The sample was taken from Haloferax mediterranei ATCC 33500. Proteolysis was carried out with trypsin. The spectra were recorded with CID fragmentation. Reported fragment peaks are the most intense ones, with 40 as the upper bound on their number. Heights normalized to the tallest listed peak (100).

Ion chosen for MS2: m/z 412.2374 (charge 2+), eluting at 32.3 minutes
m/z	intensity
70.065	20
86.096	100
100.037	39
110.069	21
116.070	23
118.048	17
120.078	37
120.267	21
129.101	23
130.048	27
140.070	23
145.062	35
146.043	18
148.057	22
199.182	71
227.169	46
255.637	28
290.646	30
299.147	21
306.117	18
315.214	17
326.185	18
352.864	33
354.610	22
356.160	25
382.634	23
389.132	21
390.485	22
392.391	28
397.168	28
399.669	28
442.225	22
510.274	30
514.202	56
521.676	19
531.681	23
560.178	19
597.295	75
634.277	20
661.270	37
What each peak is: no assignments
First choice: no reliable match